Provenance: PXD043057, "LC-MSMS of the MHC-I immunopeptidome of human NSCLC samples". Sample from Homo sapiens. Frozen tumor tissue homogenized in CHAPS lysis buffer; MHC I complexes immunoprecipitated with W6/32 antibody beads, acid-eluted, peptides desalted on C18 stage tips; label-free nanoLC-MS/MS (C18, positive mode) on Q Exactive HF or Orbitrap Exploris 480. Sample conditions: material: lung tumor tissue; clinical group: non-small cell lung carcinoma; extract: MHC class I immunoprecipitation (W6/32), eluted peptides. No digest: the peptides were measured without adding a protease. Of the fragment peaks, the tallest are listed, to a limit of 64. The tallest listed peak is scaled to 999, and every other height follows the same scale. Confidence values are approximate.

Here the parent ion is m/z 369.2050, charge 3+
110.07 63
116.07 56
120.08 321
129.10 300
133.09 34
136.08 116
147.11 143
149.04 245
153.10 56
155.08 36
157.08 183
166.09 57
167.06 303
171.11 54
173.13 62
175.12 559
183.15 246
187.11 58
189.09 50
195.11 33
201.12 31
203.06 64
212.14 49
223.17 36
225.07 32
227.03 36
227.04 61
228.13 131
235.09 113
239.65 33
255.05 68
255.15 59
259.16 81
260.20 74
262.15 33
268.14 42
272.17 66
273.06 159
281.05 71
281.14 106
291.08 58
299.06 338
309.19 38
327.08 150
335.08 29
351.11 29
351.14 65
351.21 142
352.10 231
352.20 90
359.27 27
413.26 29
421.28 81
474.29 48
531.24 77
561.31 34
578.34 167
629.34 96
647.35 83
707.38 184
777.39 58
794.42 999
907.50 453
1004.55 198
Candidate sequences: {"TPLSEQRKF": "confident"}
Chemical formula: C49H80N14O15 | Theoretical neutral mass: 1104.5928 Da | Error: +0.4 ppm | Backbone bonds with an ion: 6 of 8 | Protein: Protein aurora borealis (BORA, Q6PGQ7) | Residues: 287-295 | Protein's organism: Homo sapiens | Order taken from the database: Q6-K8
Interpreted peaks:
110.07 63 ?
116.07 56 ?
120.08 321 imm. F
129.10 300 ?
133.09 34 ?
136.08 116 ?
147.11 143 ?
149.04 245 ?
153.10 56 ?
155.08 36 ?
157.08 183 ?
166.09 57 y1
167.06 303 ?
171.11 54 a2
173.13 62 ?
175.12 559 ?
183.15 246 ?
187.11 58 ?
189.09 50 ?
195.11 33 ?
201.12 31 ?
203.06 64 ?
212.14 49 ?
223.17 36 ?
225.07 32 ?
227.03 36 ?
227.04 61 ?
228.13 131 ?
235.09 113 ?
239.65 33 ?
255.05 68 ?
255.15 59 ?
259.16 81 ?
260.20 74 ?
262.15 33 ?
268.14 42 ?
272.17 66 ?
273.06 159 ?
281.05 71 ?
281.14 106 ?
291.08 58 ?
299.06 338 ?
309.19 38 ?
327.08 150 ?
335.08 29 ?
351.11 29 ?
351.14 65 ?
351.21 142 ?
352.10 231 ?
352.20 90 ?
359.27 27 ?
413.26 29 QRK internal
421.28 81 ?
474.29 48 ?
531.24 77 ?
561.31 34 y4-NH3
578.34 167 y4
629.34 96 ?
647.35 83 ?
707.38 184 y5
777.39 58 y6-NH3
794.42 999 y6
907.50 453 y7
1004.55 198 y8